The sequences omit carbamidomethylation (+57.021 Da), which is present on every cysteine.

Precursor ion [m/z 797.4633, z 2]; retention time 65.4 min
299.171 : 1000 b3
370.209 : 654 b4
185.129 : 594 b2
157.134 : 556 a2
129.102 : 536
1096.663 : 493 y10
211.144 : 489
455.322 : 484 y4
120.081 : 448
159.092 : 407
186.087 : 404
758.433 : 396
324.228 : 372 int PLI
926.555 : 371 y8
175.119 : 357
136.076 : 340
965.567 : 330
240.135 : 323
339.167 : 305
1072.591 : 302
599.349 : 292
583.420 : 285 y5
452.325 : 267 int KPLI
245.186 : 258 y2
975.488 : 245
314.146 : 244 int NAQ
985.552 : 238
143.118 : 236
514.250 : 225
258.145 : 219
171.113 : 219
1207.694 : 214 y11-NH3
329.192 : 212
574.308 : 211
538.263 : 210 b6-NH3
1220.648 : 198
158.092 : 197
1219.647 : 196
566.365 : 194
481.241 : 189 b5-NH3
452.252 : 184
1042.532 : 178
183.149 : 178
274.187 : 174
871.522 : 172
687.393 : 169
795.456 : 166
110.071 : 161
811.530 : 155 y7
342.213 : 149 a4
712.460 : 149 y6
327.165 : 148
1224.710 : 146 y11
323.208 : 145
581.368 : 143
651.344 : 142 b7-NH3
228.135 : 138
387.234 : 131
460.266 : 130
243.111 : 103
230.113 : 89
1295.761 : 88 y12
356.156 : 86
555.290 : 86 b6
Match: ALNAQGLDVEKPLIL
Assignment confidence: confident
Competing matches: nothing close
Formula: C72H124N18O22
Precursor mass error: -1.1 ppm
Explained intensity: 42%
Precursor neutral mass: 1592.912 Da

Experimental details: The sample originates from Homo sapiens. The sample: material: serum antibodies; extract: desmoglein affinity-purified (bound) fraction; method: LC-MS/MS, Q Exactive Plus. The method of fragmentation was HCD.